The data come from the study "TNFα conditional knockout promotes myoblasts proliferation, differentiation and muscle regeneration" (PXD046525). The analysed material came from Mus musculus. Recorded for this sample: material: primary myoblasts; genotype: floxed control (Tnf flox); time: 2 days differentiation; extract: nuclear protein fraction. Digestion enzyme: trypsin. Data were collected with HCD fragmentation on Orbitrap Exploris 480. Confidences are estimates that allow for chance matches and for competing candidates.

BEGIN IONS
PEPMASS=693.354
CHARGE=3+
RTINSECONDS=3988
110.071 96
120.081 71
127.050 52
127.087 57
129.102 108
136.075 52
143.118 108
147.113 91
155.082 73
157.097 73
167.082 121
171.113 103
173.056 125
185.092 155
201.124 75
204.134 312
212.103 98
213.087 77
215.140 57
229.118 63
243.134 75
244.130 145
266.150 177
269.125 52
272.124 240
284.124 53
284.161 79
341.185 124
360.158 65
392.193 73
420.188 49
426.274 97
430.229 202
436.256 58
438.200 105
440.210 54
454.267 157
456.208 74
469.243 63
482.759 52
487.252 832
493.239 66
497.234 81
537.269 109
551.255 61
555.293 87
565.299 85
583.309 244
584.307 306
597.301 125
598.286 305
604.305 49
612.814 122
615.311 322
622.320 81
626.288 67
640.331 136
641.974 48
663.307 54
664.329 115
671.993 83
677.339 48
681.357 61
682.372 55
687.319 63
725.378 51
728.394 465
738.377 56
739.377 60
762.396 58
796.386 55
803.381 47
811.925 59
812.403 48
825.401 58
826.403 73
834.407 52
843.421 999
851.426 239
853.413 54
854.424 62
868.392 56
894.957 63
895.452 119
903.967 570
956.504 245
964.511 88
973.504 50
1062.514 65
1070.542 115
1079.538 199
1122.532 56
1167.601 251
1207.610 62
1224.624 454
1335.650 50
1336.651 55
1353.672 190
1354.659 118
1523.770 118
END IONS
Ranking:
* GDVPSVGLEGPNIDLQGPEGK - 99%
Formula: C89H144N24O33
Theoretical neutral mass: 2077.0328 Da
Intensity explained: 75%
Bonds covered: 16 of 20
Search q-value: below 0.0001
Protein: AHNAK nucleoprotein (Ahnak, E9Q616)
Location: 4990-5010
Protein's organism: Mus musculus
Order not shown by the fragments: G1-D2, P4-S5, G7-L8, P18-E19
What each peak is:
* 843.42 = y8
* 487.25 = y5
* 903.97 = y18^2
* 728.39 = y7
* 1224.62 = y12
* 615.31 = y6
* 204.13 = y2
* 584.31 = y11^2
* 598.29 = y6-NH3
* 1167.60 = y11
* 956.50 = y9
* 583.31 = PSVGLE internal
* 272.12 = b3
* 430.23 = y4
* 1353.67 = y13
* 266.15 = VPS-H2O internal
* 454.27 = PSVGL internal
* 185.09 = PS internal
* 244.13 = y5^2
* 597.30 = y6-H2O
* 173.06 = b2
* 341.19 = PSVG internal
* 612.81 = y12^2
* 167.08 = PS-H2O internal
* 895.45 = y18-NH3^2
* 1523.77 = y15
* 1070.54 = y10
* 537.27 = b6-H2O
* 143.12 = GL-CO internal
* 129.10 = y1-H2O
* 438.20 = b5-H2O
* 171.11 = GL internal
* 212.10 = PN internal
* 147.11 = y1
* 284.16 = VPS internal
* 243.13 = LE internal
* 201.12 = ID-CO internal
* 456.21 = b5
* 826.40 = y8-NH3
* 155.08 = GP internal
* 157.10 = VG internal
* 469.24 = y5-H2O
* 894.96 = y18-H2O^2
* 229.12 = ID internal
* 854.42 = b9
* 681.36 = PNIDLQ internal
* 811.93 = y16^2
* 762.40 = y15^2
* 215.14 = LE-CO internal
* 127.09 = GP-CO internal
* 1122.53 = b12
* 1336.65 = y13-NH3
* 284.12 = EGP internal
* 269.13 = GPN internal
* 725.38 = b8
* 1335.65 = y13-H2O
* 604.31 = y12-NH3^2
* 677.34 = y13^2